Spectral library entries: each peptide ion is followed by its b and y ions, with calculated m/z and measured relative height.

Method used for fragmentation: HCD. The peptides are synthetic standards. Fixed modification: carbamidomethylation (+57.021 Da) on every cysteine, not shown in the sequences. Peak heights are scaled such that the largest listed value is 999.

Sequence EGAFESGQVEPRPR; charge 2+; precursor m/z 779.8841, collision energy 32
175.119; 326 "y1"
187.071; 144 "b2"
258.108; 271 "b3"
272.172; 302 "y2"
513.278; 493 "y9^2"
525.326; 999 "y4"
577.799; 141 "y10^2"
651.333; 230 "y11^2"
654.368; 130 "y5"
715.363; 567 "y13^2"
905.400; 136 "b9"
1025.549; 221 "y9"
1034.443; 99 "b10"
1154.591; 125 "y10"

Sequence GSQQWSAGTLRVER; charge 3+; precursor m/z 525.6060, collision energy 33
145.061; 67 "b2"
175.119; 101 "y1"
273.119; 37 "b3"
280.169; 3 "y4^2"
304.162; 8 "y2"
336.711; 8 "y5^2"
387.235; 14 "y6^2"
401.178; 31 "b4"
403.230; 15 "y3"
415.746; 125 "y7^2"
451.264; 183 "y8^2"
494.780; 791 "y9^2"
587.257; 13 "b5"
587.820; 999 "y10^2"
651.849; 500 "y11^2"
672.415; 1 "y5"
715.879; 74 "y12^2"
759.395; 1 "y13^2"
830.484; 3 "y7"
901.521; 4 "y8"
988.553; 7 "y9"
1174.633; 1 "y10"

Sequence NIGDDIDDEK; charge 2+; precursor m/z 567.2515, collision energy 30
147.113; 19 "y1"
228.134; 150 "b2"
276.155; 92 "y2"
285.156; 11 "b3"
391.182; 66 "y3"
400.183; 2 "b4"
506.209; 92 "y4"
510.230; 15 "y9^2"
619.293; 83 "y5"
734.320; 89 "y6"
849.347; 67 "y7"
906.369; 999 "y8"
1019.453; 13 "y9"

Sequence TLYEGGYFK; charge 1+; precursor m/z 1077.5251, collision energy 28
147.113; 55 "y1"
215.139; 122 "b2"
294.181; 249 "y2"
378.202; 128 "b3"
457.245; 314 "y3"
507.245; 90 "b4"
514.266; 357 "y4"
564.266; 32 "b5"
571.287; 999 "y5"
621.288; 237 "b6"
700.330; 561 "y6"
784.351; 260 "b7"
863.393; 739 "y7"
931.420; 102 "b8"
976.477; 75 "y8"

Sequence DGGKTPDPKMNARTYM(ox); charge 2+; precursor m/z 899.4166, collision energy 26
358.172; 240 "b4"
459.220; 424 "b5"
556.273; 38 "b6"
564.270; 43 "y9^2"
670.310; 72 "y11^2"
671.299; 972 "b7"
720.834; 214 "y12^2"
735.362; 35 "b14^2"
771.345; 31 "y6"
784.882; 62 "y13^2"
813.392; 96 "y14^2"
816.894; 185 "b15^2"
841.903; 675 "y15^2"
902.386; 55 "y7"
1127.534; 999 "y9"
1339.613; 261 "y11"
1440.661; 37 "y12"

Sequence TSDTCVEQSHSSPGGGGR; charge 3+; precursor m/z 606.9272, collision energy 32
189.087; 557 "b2"
250.632; 164 "y6^2"
304.114; 230 "b3"
403.205; 72 "y5"
405.162; 92 "b4"
406.194; 72 "y9^2"
449.710; 142 "y10^2"
500.258; 723 "y6"
513.739; 147 "y11^2"
578.260; 503 "y12^2"
587.290; 372 "y7"
627.795; 677 "y13^2"
674.322; 563 "y8"
707.810; 776 "y14^2"
758.334; 664 "y15^2"
811.381; 235 "y9"
815.847; 999 "y16^2"
859.363; 391 "y17^2"
898.413; 451 "y10"
1026.471; 112 "y11"
1155.514; 169 "y12"

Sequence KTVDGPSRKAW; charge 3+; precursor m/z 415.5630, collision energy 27
205.097; 112 "y1"
230.150; 17 "b2"
276.134; 48 "y2"
324.185; 2 "y5^2"
329.218; 7 "b3"
372.711; 47 "y6^2"
401.222; 857 "y7^2"
421.230; 13 "b8^2"
444.245; 102 "b4"
458.735; 252 "y8^2"
485.277; 34 "b9^2"
501.267; 15 "b5"
508.270; 382 "y9^2"
520.796; 85 "b10^2"
558.793; 999 "y10^2"
560.330; 9 "y4"
647.362; 31 "y5"
744.415; 42 "y6"
801.437; 103 "y7"
841.453; 21 "b8"
916.464; 180 "y8"
1015.532; 4 "y9"

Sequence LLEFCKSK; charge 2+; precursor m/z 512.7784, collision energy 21
147.113; 28 "y1"
227.175; 495 "b2"
234.145; 50 "y2"
356.218; 120 "b3"
362.240; 26 "y3"
399.694; 266 "y6^2"
456.236; 375 "y7^2"
503.286; 21 "b4"
522.270; 87 "y4"
663.317; 14 "b5"
669.339; 313 "y5"
791.412; 19 "b6"
798.381; 999 "y6"
878.444; 27 "b7"
911.466; 112 "y7"